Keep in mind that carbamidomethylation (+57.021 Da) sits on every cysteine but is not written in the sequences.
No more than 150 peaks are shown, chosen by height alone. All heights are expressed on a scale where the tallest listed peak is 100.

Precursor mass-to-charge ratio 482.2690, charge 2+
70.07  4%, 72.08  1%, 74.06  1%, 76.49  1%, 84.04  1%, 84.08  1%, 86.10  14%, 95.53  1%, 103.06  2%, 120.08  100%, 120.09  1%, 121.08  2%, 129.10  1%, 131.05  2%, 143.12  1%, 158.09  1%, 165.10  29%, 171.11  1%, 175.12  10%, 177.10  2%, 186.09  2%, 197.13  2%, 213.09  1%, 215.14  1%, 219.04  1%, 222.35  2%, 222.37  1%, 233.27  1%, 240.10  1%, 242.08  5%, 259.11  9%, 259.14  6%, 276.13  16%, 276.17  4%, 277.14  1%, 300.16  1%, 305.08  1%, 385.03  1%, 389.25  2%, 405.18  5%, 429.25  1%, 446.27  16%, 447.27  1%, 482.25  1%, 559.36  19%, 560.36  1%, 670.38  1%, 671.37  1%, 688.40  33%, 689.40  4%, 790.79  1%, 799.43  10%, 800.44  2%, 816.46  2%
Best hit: FQELGLTR - 99%
Modified residues: none | Elemental formula: C43H70N12O13 | Precursor mass error: +5.1 ppm | Share of listed intensity explained: 80% | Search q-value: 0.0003 | Species: Sordaria macrospora | Order not fixed by the main ion series: none
Marked peaks:
175.12: y1+
276.17: y2+
389.25: y3+
446.27: y4+
559.36: y5+
688.40: y6+
816.46: y7+
276.13: b2+
405.18: b3+
158.09: y1-NH3+
259.14: y2-NH3+
429.25: y4-NH3+
671.37: y6-NH3+
799.43: y7-NH3+
259.11: b2-NH3+
143.12: int LG-CO
171.11: int LG
197.13: int LT-H2O
215.14: int LT
300.16: int ELG
74.06: T immonium
84.04: E-H2O immonium
86.10: L/I immonium
120.08: F immonium
121.08: F immonium 13C
277.14: b2+ 13C
560.36: y5+ 13C
689.40: y6+ 13C
800.44: y7-NH3+ 13C

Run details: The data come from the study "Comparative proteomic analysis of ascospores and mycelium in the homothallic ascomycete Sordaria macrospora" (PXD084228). Sample source (organism): Sordaria macrospora. The sample: genotype: wild type; medium: SWG medium. Cleaved with trypsin. Setup: Q Exactive HF, HCD.